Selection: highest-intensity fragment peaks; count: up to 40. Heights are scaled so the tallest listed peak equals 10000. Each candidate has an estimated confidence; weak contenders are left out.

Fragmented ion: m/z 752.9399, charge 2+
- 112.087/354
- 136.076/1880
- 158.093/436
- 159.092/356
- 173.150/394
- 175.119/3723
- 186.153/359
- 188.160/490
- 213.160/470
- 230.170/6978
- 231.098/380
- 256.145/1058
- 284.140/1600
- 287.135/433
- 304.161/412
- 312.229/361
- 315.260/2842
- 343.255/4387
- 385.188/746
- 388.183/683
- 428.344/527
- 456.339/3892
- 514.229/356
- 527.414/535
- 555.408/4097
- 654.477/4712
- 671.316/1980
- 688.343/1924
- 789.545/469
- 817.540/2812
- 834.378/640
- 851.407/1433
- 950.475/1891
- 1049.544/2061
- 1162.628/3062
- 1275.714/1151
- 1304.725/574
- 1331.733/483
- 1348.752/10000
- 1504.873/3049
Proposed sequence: [+229.1629]-LLVVYPWTQ[+0.9840]R
Probability: 0.99
Alternative assignments: n/a
Elemental formula: C70[13C]4H114N15[15N]O17; Theoretical neutral mass: 1503.8652 Da; Mass error: +0.0 ppm; Bond coverage: 7 of 9; Observed mass: 1503.865 Da; Order not fixed by the main ion series: P6-T8
Assigned peaks: 175.119 y1, 304.161 y2, 688.343 y5, 851.407 y6, 950.475 y7, 1049.544 y8, 1162.628 y9, 343.255 b1, 456.339 b2, 555.408 b3, 654.477 b4, 817.540 b5, 158.093 y1-17, 287.135 y2-17, 388.183 y3-17, 671.316 y5-17, 834.378 y6-17, 315.260 a1, 428.344 a2, 527.414 a3, 789.545 a5, 1504.873 prec, 213.160 internal LV, 231.098 internal TQ[+0.9840], 256.145 internal PW-28, 284.140 internal PW, 312.229 internal LVV, 385.188 internal PWT, 514.229 internal PWTQ[+0.9840], 112.087 imm(R-17), 136.076 imm(Y), 159.092 imm(W), 230.170 tag ion

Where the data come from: Sample species: Mus musculus. The sample: material: brain myelin; mixed conditions: wild type and FA2H knockout at 6, 13 and 17 months. Digestion was done with trypsin. What were the spectra measured on? LTQ Orbitrap Velos. Fragments with a clear isotope pattern were recalculated as singly charged ions.